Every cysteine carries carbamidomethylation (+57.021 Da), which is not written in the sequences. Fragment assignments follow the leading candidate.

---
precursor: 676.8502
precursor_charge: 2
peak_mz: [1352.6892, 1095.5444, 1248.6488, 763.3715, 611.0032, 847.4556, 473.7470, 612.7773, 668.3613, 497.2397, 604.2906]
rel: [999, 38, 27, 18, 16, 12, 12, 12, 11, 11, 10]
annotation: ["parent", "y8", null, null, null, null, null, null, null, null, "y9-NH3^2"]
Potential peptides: {"KETCKLVCTK[hydroxyisobutyryl]": "20%", "KETCK[hydroxyisobutyryl]LVCTK": "15%", "another sequence or form": "65%"}
The peaks do not settle the modification site.
Neutral mass: 1351.686 Da

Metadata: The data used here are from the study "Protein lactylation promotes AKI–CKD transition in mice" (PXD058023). Material from Mus musculus was analysed. Enzyme used for proteolysis: trypsin. MS/MS acquired on timsTOF Pro. Fragment m/z values are singly charged equivalents where a charge could be assigned, and as recorded otherwise.